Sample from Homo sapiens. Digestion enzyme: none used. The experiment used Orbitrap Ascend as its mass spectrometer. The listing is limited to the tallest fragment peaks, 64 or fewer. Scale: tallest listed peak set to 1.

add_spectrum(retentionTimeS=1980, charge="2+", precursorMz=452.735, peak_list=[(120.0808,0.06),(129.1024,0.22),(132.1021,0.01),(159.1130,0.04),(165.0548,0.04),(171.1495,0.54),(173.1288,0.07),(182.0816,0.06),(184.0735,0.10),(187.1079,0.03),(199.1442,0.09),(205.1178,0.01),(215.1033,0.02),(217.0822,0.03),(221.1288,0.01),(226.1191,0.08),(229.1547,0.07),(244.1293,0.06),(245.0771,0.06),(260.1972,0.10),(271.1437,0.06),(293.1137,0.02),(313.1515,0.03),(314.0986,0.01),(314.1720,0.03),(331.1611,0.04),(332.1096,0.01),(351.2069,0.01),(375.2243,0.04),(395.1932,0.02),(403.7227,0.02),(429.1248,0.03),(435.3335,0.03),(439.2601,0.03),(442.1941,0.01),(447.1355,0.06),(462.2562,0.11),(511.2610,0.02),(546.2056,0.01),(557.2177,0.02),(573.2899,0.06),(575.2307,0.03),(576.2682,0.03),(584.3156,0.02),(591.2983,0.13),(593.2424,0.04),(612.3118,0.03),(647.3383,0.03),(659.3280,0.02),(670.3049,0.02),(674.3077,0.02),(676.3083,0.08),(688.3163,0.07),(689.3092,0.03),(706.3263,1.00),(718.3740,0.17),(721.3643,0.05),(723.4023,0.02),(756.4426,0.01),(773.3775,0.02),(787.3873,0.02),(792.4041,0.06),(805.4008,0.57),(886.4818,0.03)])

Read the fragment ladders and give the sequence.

From precursor m/z 452.735 and charge 2+, the neutral mass comes to 903.455 Da.

y series read C-terminus first; origin at water plus a proton (19.018):
y1 132.1021: +113.0843 = L/I
y2 260.1972: +128.0951 = K
y3 375.2243: +115.0271 = D
y4 462.2562: +87.0319 = S
y5 591.2983: +129.0421 = E
y6 706.3263: +115.0280 = D
y7 805.4008: +99.0745 = V
Mass difference, last y ion to MH+: 99.06 = V

b ions read from the N-terminal end; the starting point is a proton (1.007):
b2 199.1442: +198.1369 = perhaps V + V
b3 314.1720: +115.0278 = D

VVDESDKL is the matched peptide, and its calculated mass is 903.455 Da. The ladders do not distinguish L from I.

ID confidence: firm
Peaks accounted for: 132.1021 (y1), 171.1495 (a2), 187.1079 (internal VD-CO), 199.1442 (b2), 215.1033 (internal VD), 217.0822 (internal ES), 244.1293 (internal DK), 245.0771 (internal DE), 260.1972 (y2), 313.1515 (internal SDK-H2O), 314.0986 (internal DES-H2O), 314.1720 (b3), 331.1611 (internal SDK), 332.1096 (internal DES), 375.2243 (y3), 447.1355 (internal DESD), 462.2562 (y4), 573.2899 (y5-H2O), 591.2983 (y5), 688.3163 (y6-H2O), 706.3263 (y6), 787.3873 (y7-H2O), 805.4008 (y7)